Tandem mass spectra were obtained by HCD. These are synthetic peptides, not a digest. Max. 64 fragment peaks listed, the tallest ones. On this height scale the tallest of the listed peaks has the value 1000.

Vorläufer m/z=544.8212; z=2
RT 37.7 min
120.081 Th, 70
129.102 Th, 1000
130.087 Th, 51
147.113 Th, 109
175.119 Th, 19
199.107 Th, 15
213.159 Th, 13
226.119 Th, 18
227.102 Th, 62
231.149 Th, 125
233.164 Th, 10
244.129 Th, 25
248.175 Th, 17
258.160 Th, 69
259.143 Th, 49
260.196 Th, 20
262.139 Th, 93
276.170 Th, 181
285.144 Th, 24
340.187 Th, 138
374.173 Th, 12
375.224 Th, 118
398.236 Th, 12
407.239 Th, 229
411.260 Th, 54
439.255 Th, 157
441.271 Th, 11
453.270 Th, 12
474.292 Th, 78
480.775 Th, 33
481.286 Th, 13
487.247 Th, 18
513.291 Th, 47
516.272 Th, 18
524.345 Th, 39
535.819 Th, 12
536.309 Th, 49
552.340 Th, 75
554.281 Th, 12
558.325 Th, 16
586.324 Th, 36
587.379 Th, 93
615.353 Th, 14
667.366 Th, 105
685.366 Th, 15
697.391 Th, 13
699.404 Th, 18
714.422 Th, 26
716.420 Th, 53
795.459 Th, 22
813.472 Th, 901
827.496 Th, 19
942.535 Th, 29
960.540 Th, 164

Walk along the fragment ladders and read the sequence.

Given a precursor m/z of 544.8212 and a charge of 2+, the neutral mass equals 1087.628 Da.

y fragments, read from the C-terminus, starting with one water and one proton (19.018):
y1 147.113: +128.095 = K
y2 262.139: +115.026 = D
y3 375.224: +113.085 = L/I
y4 474.292: +99.068 = V
y5 587.379: +113.087 = L/I
y6 716.420: +129.041 = E
y7 813.472: +97.052 = P
y8 960.540: +147.068 = F
From: last y ion; to: whole peptide (MH+); difference: 128.10 = K

b series, N-terminal residue first, counted from a proton (1.007):
b2 276.170: +275.163 = possibly F + K (order not shown)
b(n) 615.353: +339.183 = a gap (residues unknown)
b(n) 714.422: +99.069 = V
b(n) 827.496: +113.074 = L/I
b(n) 942.535: +115.039 = D
From the final b ion to the full peptide (MH+, water subtracted): 128.09 = K

Sequence matched: KFPELVLDK (theoretical mass 1087.628 Da). These steps cannot tell L from I.

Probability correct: 99%
Ion assignments: F immonium (120.081), y1-H2O (129.102), y1-NH3 (130.087), y1 (147.113), internal PE-CO (199.107), internal LV (213.159), internal PE (227.102), y2-H2O (244.129), a2 (248.175), b2-H2O (258.160), b2-NH3 (259.143), y2 (262.139), b2 (276.170), internal PEL (340.187), internal FPE (374.173), y3 (375.224), y7-H2O++ (398.236), y7++ (407.239), internal PELV (439.255), internal LVLD (441.271), y4 (474.292), y8++ (480.775), p-H2O++ (535.819), p-NH3++ (536.309), internal PELVL (552.340), y5 (587.379), b5 (615.353), internal PELVLD (667.366), b6-NH3 (697.391), b6 (714.422), y6 (716.420), y7-H2O (795.459), y7 (813.472), b7 (827.496), b8 (942.535), y8 (960.540)